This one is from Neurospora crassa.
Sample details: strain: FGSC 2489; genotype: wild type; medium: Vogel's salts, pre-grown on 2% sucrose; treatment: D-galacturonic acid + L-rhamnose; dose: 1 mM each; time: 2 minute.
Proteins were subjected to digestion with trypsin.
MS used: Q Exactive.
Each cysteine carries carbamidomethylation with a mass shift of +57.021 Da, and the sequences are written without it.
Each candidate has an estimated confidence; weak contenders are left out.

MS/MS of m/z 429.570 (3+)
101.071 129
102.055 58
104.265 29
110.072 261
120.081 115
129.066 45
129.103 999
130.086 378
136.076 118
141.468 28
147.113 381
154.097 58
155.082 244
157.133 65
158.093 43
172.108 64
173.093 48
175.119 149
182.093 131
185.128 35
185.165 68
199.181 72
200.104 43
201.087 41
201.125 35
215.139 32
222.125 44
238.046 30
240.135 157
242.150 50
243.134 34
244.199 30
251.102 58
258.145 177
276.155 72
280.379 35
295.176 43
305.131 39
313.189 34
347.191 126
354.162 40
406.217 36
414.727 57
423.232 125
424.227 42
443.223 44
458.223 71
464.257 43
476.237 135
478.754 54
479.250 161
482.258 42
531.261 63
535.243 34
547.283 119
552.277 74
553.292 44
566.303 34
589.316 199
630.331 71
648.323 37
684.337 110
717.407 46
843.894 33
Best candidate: QALQEKLEAEK
Posterior probability: 0.99
PTMs: none; Intensity explained: 62%; Bonds covered: 8 of 10; Protein's organism: Neurospora crassa; Neutral mass: 1285.688 Da; Residues whose order the peaks leave open: Q1-A2, Q4-E5
Fragment annotation: y1 at 147.113, y2 at 276.155, y3 at 347.191, y4 at 476.237, y5 at 589.316, y6 at 717.407, b2 at 200.104, b3 at 313.189, y1-H2O at 129.103, y1-NH3 at 130.086, y2-H2O at 258.145, y4-H2O at 458.223, y7-H2O 2+ at 414.727, y8-H2O 2+ at 478.754, y8-NH3 2+ at 479.250, b2-H2O at 182.093, b3-H2O at 295.176, b4-H2O at 423.232, b4-NH3 at 424.227, b5-H2O at 552.277, a1 at 101.071, a2 at 172.108, int AL-CO at 157.133, int EA-CO at 173.093, int AL at 185.128, int EA at 201.087, int LE-CO at 215.139, int LQ at 242.150, int LE at 243.134, imm(E) at 102.055